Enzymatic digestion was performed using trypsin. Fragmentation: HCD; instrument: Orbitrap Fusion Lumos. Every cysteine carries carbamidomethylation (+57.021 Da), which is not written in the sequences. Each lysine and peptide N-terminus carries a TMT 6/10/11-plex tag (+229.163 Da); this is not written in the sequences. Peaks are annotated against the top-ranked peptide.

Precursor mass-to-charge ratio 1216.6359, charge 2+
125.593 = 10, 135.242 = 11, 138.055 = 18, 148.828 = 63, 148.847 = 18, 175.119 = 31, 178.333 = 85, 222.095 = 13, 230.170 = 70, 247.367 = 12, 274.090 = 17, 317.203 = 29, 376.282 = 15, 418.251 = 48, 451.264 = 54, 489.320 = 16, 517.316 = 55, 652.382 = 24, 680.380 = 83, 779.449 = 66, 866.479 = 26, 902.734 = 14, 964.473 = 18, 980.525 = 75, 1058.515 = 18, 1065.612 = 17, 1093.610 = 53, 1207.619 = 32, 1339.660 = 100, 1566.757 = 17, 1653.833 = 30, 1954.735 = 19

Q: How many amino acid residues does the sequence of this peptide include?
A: Residue count: 19.

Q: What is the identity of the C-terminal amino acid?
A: R (arginine).

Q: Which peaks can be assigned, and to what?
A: 175.119 y1, 451.264 y3, 1339.660 y11, 1653.833 y14, 317.203 b1, 418.251 b2, 517.316 b3, 680.380 b4, 779.449 b5, 866.479 b6, 980.525 b7, 1093.610 b8, 489.320 a3, 652.382 a4, 1065.612 a8, 1207.619 prec-H2O²⁺, 230.170 cleaved tag

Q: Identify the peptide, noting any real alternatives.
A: STVYVSNLPFSLTNNDLYR - 0.99

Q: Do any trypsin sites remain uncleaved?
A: No missed sites.

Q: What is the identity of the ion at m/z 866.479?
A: m/z: 866.479 | Ion: b6 | Description: the first 6 residues (STVYVS), charge 1+